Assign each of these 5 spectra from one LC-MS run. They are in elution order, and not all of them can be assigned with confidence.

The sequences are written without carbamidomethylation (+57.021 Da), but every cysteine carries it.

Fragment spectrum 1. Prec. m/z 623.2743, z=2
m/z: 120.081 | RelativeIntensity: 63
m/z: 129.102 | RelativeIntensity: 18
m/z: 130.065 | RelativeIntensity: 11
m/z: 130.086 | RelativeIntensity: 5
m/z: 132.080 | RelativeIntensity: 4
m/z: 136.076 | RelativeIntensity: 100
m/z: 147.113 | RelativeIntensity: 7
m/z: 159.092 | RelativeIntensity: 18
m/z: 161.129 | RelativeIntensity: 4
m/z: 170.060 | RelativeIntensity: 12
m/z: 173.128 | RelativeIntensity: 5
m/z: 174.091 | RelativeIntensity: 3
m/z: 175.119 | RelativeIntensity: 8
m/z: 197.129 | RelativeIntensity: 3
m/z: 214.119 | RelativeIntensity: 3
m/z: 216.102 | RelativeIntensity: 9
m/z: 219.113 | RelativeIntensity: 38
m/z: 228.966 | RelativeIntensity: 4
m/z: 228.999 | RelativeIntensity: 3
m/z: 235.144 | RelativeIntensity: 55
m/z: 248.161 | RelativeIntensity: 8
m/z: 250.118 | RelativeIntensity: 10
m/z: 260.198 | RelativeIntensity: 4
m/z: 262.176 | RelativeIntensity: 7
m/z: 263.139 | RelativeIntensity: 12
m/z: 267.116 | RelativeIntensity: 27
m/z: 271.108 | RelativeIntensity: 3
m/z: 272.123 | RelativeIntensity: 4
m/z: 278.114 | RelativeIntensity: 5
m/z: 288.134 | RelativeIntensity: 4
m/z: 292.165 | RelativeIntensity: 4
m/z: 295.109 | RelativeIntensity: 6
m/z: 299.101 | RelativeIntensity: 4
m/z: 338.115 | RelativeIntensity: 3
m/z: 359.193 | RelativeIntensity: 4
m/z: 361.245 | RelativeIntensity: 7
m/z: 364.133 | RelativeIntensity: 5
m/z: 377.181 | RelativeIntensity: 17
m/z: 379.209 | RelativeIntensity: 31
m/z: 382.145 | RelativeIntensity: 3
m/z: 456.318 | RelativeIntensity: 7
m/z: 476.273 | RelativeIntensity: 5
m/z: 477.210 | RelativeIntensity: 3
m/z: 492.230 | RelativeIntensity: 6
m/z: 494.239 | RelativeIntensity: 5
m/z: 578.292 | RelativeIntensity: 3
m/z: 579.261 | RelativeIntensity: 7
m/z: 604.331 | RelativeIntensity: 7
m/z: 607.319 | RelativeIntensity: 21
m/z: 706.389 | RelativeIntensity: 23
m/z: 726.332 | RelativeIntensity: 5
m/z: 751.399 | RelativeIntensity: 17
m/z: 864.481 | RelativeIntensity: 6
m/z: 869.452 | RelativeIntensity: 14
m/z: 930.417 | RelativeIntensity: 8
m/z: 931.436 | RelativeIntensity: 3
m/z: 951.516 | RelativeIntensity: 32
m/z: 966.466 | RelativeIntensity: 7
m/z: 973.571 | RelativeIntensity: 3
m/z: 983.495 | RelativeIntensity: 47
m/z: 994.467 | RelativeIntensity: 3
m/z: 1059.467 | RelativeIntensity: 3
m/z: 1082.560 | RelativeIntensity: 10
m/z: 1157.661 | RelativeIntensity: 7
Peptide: WEGFFSN[+0.9840]ETK (95%)
Bond coverage: 7 of 9; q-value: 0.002
Annotation: 120.08 -> Imm-F; 159.09 -> Imm-W; 129.10 -> y1-H2O; 248.16 -> y2; 930.42 -> y8; 147.11 -> y1; 579.26 -> y5; 492.23 -> y4; 726.33 -> y6; 130.09 -> y1-NH3; 359.19 -> y3-H2O; 288.13 -> a2; 1059.47 -> y9

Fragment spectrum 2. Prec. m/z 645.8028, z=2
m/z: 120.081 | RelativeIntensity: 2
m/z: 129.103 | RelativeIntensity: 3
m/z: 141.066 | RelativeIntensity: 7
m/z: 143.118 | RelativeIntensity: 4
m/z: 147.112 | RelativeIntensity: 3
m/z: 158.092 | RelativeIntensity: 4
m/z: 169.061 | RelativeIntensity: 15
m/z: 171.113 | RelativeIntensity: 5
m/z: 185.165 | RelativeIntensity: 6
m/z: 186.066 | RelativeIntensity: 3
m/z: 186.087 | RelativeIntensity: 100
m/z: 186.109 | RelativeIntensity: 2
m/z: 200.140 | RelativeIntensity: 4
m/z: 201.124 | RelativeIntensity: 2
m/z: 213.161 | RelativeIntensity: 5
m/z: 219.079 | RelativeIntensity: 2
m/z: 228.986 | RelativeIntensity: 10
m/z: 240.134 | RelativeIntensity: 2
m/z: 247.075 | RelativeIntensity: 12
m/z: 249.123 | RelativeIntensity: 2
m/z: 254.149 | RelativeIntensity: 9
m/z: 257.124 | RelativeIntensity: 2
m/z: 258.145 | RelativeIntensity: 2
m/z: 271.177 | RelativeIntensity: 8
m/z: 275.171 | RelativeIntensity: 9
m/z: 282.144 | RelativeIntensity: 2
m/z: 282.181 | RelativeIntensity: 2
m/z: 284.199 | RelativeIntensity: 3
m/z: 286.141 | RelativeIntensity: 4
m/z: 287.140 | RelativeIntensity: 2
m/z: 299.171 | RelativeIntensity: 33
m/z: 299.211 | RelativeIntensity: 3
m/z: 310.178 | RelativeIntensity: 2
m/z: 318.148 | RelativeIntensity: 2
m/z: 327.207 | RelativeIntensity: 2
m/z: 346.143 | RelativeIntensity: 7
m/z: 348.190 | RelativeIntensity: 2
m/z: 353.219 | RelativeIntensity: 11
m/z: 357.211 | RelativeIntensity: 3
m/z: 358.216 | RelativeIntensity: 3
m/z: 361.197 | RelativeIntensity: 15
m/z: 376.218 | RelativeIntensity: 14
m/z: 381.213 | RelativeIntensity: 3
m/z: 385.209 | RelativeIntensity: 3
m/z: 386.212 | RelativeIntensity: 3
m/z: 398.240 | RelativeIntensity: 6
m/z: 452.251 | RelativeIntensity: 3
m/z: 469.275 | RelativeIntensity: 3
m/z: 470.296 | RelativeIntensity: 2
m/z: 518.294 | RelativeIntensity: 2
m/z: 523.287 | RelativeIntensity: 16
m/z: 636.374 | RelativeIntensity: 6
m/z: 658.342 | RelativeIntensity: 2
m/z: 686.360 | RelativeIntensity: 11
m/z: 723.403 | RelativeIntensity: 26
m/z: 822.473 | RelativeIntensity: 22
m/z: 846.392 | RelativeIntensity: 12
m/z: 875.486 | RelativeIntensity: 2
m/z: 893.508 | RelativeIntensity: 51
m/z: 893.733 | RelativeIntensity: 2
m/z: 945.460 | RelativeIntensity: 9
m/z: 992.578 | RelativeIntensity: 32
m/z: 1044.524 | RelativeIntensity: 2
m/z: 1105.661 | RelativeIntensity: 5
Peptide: MDVVCPIDWR (85%)
Bond coverage: 5 of 9; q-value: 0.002
Annotation: 361.20 -> y2; 247.08 -> b2; 846.39 -> y6; 686.36 -> y5; 945.46 -> y7; 346.14 -> b3; 158.09 -> y1-NH3; 1044.52 -> y8; 219.08 -> a2; 318.15 -> a3

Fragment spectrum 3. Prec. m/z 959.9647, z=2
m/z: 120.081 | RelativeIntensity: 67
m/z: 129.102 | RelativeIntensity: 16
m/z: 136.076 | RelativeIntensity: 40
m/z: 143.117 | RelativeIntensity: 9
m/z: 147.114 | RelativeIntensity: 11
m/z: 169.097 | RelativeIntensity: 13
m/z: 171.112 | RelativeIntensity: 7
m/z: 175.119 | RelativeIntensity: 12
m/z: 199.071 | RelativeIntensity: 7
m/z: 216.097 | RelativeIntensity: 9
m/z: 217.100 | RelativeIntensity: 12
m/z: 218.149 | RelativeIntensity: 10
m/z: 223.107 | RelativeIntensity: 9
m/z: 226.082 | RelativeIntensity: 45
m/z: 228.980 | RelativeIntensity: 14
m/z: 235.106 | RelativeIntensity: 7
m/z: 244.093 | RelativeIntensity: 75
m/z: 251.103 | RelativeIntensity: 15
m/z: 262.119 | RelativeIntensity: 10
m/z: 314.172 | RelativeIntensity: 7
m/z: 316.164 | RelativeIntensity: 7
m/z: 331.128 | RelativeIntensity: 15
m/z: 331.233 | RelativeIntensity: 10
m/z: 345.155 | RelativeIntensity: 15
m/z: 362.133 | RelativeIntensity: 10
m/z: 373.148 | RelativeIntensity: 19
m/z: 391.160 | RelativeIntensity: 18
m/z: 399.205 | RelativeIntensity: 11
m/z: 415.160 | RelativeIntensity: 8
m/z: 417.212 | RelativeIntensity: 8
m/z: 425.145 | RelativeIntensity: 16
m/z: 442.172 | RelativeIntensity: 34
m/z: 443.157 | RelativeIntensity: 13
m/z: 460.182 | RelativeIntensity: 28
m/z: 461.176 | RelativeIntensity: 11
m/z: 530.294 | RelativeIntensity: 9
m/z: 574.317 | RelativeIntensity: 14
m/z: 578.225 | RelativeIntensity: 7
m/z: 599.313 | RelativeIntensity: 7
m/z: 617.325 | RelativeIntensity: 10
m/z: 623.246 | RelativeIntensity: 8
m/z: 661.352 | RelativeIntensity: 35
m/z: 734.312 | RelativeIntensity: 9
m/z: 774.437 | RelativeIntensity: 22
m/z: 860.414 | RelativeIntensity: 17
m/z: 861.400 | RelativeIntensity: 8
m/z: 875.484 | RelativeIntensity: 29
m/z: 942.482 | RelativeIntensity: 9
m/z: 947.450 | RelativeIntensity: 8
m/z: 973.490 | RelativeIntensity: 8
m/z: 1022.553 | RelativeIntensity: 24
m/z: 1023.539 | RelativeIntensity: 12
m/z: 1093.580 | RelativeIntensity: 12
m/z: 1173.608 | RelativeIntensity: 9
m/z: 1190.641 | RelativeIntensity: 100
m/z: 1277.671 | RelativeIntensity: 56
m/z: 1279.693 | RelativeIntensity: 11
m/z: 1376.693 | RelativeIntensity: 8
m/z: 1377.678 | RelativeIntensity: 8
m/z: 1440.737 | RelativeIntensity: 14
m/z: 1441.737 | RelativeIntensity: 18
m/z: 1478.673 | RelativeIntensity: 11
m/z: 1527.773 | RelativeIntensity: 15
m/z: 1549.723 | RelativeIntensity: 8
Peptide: ENFSYSPAFTLSNELAK isolated at M+1 (99%)
Bond coverage: 14 of 16; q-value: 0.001
Annotation: 1190.64 -> y11; 244.09 -> b2; 120.08 -> Imm-F; 1277.67 -> y12; 226.08 -> b2-H2O; 136.08 -> Imm-Y; 661.35 -> y6; 875.48 -> y8; 460.18 -> b4-H2O; 1022.55 -> y9; 774.44 -> y7; 373.15 -> b3-H2O; 391.16 -> b3; 1441.74 -> y13 isotope; 129.10 -> y1-H2O; 1527.77 -> y14; 251.10 -> int(SY); 1440.74 -> y13; 574.32 -> y5; 169.10 -> int(PA); 1093.58 -> y10; 147.11 -> y1; 262.12 -> int(NF); 617.33 -> int(PAFTLS); 218.15 -> y2; 331.23 -> y3; 223.11 -> int(SY-CO); 216.10 -> a2; 1173.61 -> y11-NH3; 530.29 -> int(PAFTL); 417.21 -> int(PAFT); 623.25 -> b5-H2O; 314.17 -> int(ELA); 235.11 -> int(FS); 316.16 -> int(PAF)

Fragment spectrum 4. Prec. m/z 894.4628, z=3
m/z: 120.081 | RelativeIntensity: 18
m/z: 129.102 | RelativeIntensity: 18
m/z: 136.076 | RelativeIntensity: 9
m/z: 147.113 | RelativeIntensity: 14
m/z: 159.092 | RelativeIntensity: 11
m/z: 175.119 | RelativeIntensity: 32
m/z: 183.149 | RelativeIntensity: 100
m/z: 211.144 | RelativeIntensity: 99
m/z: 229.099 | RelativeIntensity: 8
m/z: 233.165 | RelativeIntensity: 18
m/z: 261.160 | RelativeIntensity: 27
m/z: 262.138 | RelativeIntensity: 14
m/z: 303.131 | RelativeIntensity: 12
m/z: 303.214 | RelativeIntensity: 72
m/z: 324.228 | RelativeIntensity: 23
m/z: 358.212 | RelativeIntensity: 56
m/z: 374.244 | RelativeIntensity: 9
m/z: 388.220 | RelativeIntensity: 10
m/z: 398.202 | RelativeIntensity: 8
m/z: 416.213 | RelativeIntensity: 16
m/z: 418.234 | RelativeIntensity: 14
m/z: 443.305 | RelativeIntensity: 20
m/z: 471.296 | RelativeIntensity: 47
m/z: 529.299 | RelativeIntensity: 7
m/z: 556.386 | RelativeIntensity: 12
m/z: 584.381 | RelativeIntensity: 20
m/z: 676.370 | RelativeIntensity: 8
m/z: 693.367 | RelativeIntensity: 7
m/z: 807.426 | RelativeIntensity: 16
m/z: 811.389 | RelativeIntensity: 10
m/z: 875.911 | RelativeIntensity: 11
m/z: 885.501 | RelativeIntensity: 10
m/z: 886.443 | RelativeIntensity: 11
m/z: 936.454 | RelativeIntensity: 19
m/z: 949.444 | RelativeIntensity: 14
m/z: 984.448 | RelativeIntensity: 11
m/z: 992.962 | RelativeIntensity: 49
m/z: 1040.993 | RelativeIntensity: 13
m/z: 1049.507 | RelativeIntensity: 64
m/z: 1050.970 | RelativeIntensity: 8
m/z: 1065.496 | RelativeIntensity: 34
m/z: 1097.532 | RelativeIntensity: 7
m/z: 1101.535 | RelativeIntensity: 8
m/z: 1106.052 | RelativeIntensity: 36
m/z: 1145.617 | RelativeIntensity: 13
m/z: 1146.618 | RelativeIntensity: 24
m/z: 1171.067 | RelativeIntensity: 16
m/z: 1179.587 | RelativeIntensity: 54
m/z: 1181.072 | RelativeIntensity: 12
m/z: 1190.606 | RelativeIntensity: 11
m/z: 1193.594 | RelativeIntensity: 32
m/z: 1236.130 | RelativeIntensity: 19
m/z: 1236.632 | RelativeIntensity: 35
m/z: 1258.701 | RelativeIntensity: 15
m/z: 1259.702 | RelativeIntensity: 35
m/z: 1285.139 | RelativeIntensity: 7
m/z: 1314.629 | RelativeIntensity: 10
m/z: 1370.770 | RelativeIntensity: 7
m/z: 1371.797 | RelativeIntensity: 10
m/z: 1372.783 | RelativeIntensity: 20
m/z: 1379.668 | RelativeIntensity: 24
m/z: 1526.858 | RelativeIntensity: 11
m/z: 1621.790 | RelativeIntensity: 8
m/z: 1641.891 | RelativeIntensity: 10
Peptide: LPIFIISFENQWKEENFQDK[+27.9949]K (85%)
Bond coverage: 15 of 20; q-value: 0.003
Annotation: 183.15 -> a2; 211.14 -> b2; 1049.51 -> y16++; 358.21 -> int(PIF); 1179.59 -> y18++; 992.96 -> y15++; 471.30 -> b4; 1106.05 -> y17++; 1236.63 -> y19++ isotope; 1065.50 -> y8; 1193.59 -> y9; 261.16 -> int(IF); 1379.67 -> y10; 324.23 -> b3; 443.31 -> a4; 584.38 -> b5; 1236.13 -> y19++; 936.45 -> y7; 129.10 -> y1-H2O; 120.08 -> Imm-F; 233.17 -> int(IF-CO); 1171.07 -> y18-NH3++; 949.44 -> y14++; 418.23 -> y3; 147.11 -> y1; 1040.99 -> y16-NH3++; 1181.07 -> b19-H2O++; 556.39 -> a5; 984.45 -> y15-NH3++; 159.09 -> Imm-W; 875.91 -> y13++; 811.39 -> y12++; 374.24 -> int(IFI); 1621.79 -> y12; 1097.53 -> y17-NH3++; 693.37 -> y5

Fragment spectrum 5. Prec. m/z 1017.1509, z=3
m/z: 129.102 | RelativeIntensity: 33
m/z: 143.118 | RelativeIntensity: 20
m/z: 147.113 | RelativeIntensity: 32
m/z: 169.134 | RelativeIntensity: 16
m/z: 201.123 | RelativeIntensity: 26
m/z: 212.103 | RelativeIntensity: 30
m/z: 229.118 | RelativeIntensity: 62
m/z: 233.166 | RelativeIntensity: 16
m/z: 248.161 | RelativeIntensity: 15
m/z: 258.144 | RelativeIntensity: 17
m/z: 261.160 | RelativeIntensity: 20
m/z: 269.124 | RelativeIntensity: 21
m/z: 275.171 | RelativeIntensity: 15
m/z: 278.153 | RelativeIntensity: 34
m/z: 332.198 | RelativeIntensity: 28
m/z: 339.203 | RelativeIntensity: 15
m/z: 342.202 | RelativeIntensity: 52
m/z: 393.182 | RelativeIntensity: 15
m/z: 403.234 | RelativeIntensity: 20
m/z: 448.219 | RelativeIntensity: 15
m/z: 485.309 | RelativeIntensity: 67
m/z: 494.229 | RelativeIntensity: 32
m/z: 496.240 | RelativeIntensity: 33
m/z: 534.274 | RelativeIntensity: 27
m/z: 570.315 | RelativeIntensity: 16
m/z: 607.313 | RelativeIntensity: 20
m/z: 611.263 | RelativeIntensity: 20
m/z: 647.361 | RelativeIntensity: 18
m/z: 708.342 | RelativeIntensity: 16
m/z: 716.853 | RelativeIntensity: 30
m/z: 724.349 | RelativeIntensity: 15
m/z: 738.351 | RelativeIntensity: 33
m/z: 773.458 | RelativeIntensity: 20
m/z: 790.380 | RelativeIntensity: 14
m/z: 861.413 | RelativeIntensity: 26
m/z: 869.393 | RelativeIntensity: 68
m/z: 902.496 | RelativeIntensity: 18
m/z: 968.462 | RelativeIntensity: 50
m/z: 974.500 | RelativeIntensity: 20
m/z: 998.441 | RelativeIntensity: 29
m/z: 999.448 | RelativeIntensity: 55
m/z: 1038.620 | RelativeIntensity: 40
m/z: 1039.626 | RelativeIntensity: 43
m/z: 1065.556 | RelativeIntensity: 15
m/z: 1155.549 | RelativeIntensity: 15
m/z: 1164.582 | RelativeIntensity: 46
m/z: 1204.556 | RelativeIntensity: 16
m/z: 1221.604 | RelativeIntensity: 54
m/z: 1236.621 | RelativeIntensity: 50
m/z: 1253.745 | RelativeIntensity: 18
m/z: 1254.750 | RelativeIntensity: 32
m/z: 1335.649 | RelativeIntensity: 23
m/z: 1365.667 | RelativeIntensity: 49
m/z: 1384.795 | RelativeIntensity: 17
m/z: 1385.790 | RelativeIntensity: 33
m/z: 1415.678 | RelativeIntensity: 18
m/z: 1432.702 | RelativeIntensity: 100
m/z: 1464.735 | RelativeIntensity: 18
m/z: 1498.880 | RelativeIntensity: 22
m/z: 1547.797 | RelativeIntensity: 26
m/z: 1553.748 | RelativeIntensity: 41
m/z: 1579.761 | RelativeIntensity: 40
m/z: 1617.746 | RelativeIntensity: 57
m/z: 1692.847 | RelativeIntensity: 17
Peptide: GDLDNELAK[+14.0157]SM[+15.9949]LNADPNGPVVMMITDMK (35%) or GD[+14.0157]LDNELAKSM[+15.9949]LNADPNGPVVMMITDMK (20%) or GDLD[+14.0157]NELAKSM[+15.9949]LNADPNGPVVMMITDMK (20%) or GDLDNE[+14.0157]LAKSM[+15.9949]LNADPNGPVVMMITDMK (10%)
Annotation, taking the likeliest candidate: 1432.70 -> y13; 869.39 -> y7; 1617.75 -> b15; 1221.60 -> y11; 968.46 -> y8; 1164.58 -> y10; 1553.75 -> b15-CH4SO; 278.15 -> y2; 129.10 -> y1-H2O; 738.35 -> y6; 494.23 -> y4; 147.11 -> y1; 716.85 -> y13++; 534.27 -> y9++; 1335.65 -> y12; 269.12 -> int(PNG); 607.31 -> y5; 1415.68 -> y13-NH3; 258.14 -> a3; 708.34 -> y13-NH3++; 1204.56 -> b11; 393.18 -> y3

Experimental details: For digestion, trypsin was used. Instrument: Orbitrap Exploris 480, HCD.